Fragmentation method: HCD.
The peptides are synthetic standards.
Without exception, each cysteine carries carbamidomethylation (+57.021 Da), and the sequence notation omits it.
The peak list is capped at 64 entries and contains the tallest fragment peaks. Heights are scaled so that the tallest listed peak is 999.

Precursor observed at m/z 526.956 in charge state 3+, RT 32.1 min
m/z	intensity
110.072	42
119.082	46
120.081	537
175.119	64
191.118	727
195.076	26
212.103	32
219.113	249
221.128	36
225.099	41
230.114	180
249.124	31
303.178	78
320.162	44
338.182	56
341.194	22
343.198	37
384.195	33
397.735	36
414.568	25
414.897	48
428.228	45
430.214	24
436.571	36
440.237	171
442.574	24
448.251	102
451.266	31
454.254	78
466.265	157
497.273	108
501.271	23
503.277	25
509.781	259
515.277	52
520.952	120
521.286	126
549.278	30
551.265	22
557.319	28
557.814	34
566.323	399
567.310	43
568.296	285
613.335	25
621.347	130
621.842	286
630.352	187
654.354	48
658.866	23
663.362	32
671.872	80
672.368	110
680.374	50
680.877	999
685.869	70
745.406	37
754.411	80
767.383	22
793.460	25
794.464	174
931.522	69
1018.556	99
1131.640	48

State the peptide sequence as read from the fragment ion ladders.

The precursor, m/z 526.956 with charge state 3+, has neutral mass 1577.846 Da.

y series, read from the C-terminus, beginning at water plus a proton (19.018):
y1 175.119: +156.101 = R
y2 303.178: +128.059 = Q
y3 440.237: +137.059 = H
y4 568.296: +128.059 = Q
y6 794.464: +226.168 = perhaps L/I + L/I
y7 931.522: +137.058 = H
y8 1018.556: +87.034 = S
y9 1131.640: +113.084 = L/I
What remains between the final y ion and the whole peptide (MH+)? 447.21 = a gap that this step does not resolve

In the b series, reading runs from the N-terminus and begins at a proton (1.007):
b2 219.113: +218.106 = perhaps A + F (order unknown)
b3 320.162: +101.049 = T

From b 320.162, y 1131.640 and the neutral mass: 128.06 = Q

Sequence with mass gaps: {218.106}TQLSH{226.168}QHQR. Mass does not tell L from I, so L stands for either.

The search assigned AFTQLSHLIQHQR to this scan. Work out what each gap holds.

218.106 = AF (calculated 218.106)
226.168 = LI (calculated 226.168)
Calculated mass 1577.843 Da; observed 1577.846 Da.

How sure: 0.99
Fragment assignments: 175.119: y1, 303.178: y2, 440.237: y3, 568.296: y4, 341.194: y5++, 794.464: y6, 397.735: y6++, 931.522: y7, 466.265: y7++, 1018.556: y8, 509.781: y8++, 1131.640: y9, 566.323: y9++, 630.352: y10++, 680.877: y11++, 454.254: y11+++, 754.411: y12++, 503.277: y12+++, 219.113: b2, 320.162: b3, 551.265: y4-NH3, 501.271: y8-NH3++, 557.319: y9-H2O++, 557.814: y9-NH3++, 621.347: y10-H2O++, 621.842: y10-NH3++, 671.872: y11-H2O++, 672.368: y11-NH3++, 745.406: y12-H2O++, 767.383: b7-H2O, 384.195: b7-H2O++, 191.118: a2, 520.952: p-H2O+++, 212.103: internal-TQ-H2O, 221.128: internal-FT-CO, 225.099: internal-SH, 230.114: internal-TQ, 249.124: internal-FT, 338.182: internal-LSH, 343.198: internal-TQL, 451.266: internal-LSHL, 110.072: immonium H, 120.081: immonium F, 521.286: p-H2O+++ isotope